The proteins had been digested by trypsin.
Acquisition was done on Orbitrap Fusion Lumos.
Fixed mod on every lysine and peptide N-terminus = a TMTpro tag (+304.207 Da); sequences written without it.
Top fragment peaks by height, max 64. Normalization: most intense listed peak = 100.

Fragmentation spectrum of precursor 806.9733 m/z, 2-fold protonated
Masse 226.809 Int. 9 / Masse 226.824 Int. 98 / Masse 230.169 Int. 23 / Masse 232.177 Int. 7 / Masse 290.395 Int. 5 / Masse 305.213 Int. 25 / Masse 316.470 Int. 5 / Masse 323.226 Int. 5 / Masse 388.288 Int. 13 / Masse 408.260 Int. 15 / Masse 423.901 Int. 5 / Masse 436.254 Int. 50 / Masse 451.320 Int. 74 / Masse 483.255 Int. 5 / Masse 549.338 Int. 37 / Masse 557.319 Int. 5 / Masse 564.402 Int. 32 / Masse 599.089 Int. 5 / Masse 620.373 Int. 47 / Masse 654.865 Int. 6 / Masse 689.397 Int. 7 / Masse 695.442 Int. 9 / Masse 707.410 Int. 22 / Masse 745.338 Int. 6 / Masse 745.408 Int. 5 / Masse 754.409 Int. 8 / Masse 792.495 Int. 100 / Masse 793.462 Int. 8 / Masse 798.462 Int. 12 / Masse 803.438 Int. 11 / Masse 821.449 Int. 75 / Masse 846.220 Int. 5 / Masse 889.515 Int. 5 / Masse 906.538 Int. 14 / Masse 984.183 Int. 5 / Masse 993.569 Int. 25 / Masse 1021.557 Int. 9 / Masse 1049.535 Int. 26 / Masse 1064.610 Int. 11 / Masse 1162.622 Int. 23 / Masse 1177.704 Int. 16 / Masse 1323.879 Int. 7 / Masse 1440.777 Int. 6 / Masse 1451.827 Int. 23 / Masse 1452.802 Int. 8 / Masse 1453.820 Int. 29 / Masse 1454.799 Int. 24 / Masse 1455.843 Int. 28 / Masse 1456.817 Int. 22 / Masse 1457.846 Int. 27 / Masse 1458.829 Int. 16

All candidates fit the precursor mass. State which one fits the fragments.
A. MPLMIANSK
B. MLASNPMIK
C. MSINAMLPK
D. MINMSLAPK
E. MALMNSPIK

Result: B, MLASNPMIK. Matched ions (b and y): 4 for A, 14 for B, 6 for C, 6 for D and 8 for E.

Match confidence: 0.99
Interpreted peaks: y4 = 792.495 | b5 = 821.449 | y1 = 451.320 | b1 = 436.254 | b3 = 620.373 | b2 = 549.338 | y2 = 564.402 | b7 = 1049.535 | whole tag = 305.213 | y6 = 993.569 | b8 = 1162.622 | b4 = 707.410 | a1 = 408.260 | y5 = 906.538 | precursor-NH3 2+ = 798.462 | b5-H2O = 803.438 | y7 = 1064.610 | y3 = 695.442 | b4-H2O = 689.397 | y5-NH3 = 889.515